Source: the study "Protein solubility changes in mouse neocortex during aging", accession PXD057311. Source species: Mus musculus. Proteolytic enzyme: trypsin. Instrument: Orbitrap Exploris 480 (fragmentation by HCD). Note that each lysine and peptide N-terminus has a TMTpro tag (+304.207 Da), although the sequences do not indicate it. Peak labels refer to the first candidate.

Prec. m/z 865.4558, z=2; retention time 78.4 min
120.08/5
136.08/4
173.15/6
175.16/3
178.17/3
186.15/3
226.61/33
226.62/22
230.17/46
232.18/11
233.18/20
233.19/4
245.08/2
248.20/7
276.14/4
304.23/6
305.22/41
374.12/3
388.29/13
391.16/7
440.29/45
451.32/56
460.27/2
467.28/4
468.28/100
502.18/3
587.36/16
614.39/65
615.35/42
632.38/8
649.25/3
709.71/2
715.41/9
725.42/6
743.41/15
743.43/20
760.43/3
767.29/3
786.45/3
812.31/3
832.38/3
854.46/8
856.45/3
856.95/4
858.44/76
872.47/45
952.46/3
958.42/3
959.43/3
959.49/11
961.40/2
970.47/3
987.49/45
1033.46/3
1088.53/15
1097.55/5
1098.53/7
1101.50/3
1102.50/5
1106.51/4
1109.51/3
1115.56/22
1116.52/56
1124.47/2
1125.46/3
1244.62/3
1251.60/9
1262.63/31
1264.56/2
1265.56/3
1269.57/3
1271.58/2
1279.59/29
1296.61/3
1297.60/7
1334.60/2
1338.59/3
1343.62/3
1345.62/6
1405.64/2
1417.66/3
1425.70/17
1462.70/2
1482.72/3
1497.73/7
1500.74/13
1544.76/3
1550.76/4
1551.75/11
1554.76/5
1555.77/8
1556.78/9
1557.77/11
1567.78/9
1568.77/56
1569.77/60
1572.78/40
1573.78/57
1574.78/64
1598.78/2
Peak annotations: 451.32 y(1); 614.39 y(2); 743.43 y(3); 872.47 y(4); 1115.56 y(6); 1262.63 y(7); 468.28 b(1); 615.35 b(2); 743.41 b(3); 858.44 b(4); 987.49 b(5); 1116.52 b(6); 1279.59 b(7); 725.42 y(3)-H2O; 854.46 y(4)-H2O; 970.47 y(5)-NH3; 1097.55 y(6)-H2O; 1098.53 y(6)-NH3; 1244.62 y(7)-H2O; 440.29 a(1); 587.36 a(2); 715.41 a(3); 959.49 a(5); 1088.53 a(6); 1251.60 a(7); 856.45 precursor-H2O++; 856.95 precursor-NH3++; 245.08 internal DE; 276.14 internal FQ; 374.12 internal DEE; 391.16 internal FQD; 502.18 internal QDEE; 120.08 Imm-F; 136.08 Imm-Y; 305.22 cleaved tag
ID: YFQDEEYK
Confidence: very high, 99%
Modifications: only the fixed ones; Formula: C68[13C]14H118N12[15N]4O24; Calculated mass: 1728.8856 Da; Share of listed intensity explained: 55%; Backbone bonds with an ion: 7 of 7; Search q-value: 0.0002; From protein: Synaptic vesicle glycoprotein 2B (Sv2b, Q8BG39); Protein positions: 417-424; Organism: Mus musculus; Observed mass: 1728.897 Da; Residues whose order the peaks leave open: none